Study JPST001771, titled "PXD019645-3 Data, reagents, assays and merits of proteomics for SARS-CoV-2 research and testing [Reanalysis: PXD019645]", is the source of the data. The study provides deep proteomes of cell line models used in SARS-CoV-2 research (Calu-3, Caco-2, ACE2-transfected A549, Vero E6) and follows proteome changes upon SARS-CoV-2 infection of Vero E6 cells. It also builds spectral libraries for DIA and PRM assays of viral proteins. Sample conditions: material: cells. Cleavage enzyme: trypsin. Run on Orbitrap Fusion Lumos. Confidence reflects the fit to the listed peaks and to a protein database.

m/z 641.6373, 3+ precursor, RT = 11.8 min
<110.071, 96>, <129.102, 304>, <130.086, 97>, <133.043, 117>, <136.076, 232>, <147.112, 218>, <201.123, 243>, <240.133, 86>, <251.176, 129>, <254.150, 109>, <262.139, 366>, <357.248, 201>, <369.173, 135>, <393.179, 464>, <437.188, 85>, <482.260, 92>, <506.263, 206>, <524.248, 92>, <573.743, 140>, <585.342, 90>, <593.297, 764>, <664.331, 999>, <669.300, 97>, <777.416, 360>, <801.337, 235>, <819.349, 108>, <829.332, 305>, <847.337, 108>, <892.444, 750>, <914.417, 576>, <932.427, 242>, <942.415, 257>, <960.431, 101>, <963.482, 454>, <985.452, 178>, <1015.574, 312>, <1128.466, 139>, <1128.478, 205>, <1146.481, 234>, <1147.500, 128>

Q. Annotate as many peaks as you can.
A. 110.07 is H immonium, 129.10 is y1-H2O, 130.09 is y1-NH3, 133.04 is C(cam) immonium, 136.08 is Y immonium, 147.11 is y1, 201.12 is int. SL, 240.13 is b2-H2O, 262.14 is y2, 369.17 is b3-H2O, 393.18 is y3, 437.19 is int. YC[+57.0215]L, 506.26 is y4, 524.25 is b4, 573.74 is b9²⁺, 593.30 is y5, 664.33 is y6, 669.30 is b5-H2O, 777.42 is y7, 819.35 is a6, 829.33 is b6-H2O, 847.34 is b6, 892.44 is y8, 932.43 is a7, 942.42 is b7-H2O, 960.43 is b7, 963.48 is y9, 1128.48 is b9-H2O, 1146.48 is b9

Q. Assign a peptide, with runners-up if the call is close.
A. EKEHYC[+57.0215]LADLASLMDK
Match confidence: confident

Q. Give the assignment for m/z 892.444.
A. The ion observed at m/z 892.444 is y8. It represents the last 8 residues (DLASLMDK), charge 1+.

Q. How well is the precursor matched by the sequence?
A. Since the calculated m/z is 641.6377, the error works out to -0.7 ppm.

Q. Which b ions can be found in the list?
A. b4, b6, b7 and b9.